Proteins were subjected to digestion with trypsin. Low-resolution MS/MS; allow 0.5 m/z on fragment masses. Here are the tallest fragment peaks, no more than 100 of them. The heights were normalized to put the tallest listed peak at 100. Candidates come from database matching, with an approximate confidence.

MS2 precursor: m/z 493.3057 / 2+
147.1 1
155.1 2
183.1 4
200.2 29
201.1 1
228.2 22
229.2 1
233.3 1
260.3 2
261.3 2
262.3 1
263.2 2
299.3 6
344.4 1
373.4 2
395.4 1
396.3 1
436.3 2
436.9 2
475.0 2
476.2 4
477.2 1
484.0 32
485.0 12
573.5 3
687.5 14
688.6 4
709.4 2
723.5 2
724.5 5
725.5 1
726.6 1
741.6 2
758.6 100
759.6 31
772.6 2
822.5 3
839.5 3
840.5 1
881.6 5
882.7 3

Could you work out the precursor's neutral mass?
The m/z less the proton mass (1.00728), all multiplied by 2, is 984.597 Da.

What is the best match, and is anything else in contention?
NIANSILIK
How sure: near certain
Not ruled out: none

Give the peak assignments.
  758.6 y7
  484.0 parent-H2O++
  759.6 y7 iso1
  200.2 a2
  228.2 b2
  687.5 y6
  299.3 b3
  688.6 y6 iso1
  573.5 y5
  839.5 b8
  822.5 b8-NH3
  436.3 y8++
  741.6 y7-NH3
  260.3 y2
  147.1 y1
  840.5 b8 iso1

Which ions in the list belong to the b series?
b2, b3 and b8.

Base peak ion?
m/z 758.6 is due to y7, that is, the last 7 residues (ANSILIK), charge 1+.

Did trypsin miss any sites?
Missed sites: 0.